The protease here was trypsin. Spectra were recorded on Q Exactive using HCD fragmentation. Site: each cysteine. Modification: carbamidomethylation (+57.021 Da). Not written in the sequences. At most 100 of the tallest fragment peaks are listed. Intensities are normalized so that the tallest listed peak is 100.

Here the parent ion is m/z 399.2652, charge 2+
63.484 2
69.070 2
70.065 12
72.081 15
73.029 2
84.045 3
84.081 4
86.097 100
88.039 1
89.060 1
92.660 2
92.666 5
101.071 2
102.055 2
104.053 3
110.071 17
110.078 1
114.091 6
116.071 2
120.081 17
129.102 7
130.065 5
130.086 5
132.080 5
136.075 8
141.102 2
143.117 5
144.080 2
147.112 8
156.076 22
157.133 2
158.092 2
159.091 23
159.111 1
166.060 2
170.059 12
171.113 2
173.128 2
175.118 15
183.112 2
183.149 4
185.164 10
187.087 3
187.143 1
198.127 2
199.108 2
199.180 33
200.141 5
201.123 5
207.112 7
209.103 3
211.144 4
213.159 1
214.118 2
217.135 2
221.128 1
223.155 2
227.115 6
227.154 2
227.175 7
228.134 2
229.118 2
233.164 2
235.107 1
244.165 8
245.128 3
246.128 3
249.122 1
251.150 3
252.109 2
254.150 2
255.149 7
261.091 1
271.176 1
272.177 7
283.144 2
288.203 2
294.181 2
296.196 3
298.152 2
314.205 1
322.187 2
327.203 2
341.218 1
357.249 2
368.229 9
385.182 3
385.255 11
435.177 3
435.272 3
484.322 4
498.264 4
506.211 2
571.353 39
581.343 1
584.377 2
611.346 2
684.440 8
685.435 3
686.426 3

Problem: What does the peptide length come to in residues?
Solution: 7 residues long.

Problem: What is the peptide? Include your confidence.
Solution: LLSVPLR
Confidence in the match: 99%

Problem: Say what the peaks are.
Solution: 70.065 -> P immonium; 72.081 -> V immonium; 86.097 -> L/I immonium; 158.092 -> y1-NH3; 173.128 -> LS-CO internal; 175.118 -> y1; 183.112 -> LS-H2O internal; 183.149 -> PL-CO internal; 199.180 -> a2; 201.123 -> LS internal; 211.144 -> PL internal; 227.175 -> b2; 271.176 -> y2-NH3; 288.203 -> y2; 296.196 -> b3-H2O; 314.205 -> b3; 368.229 -> y3-NH3; 385.255 -> y3; 484.322 -> y4; 571.353 -> y5; 684.440 -> y6

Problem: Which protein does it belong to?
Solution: Apoptosis-associated speck-like protein containing a CARD (PYCARD, Q9ULZ3), residues 27 to 33.

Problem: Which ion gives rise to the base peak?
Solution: Peak at m/z 86.097, assigned L/I immonium: the immonium ion of leucine or isoleucine.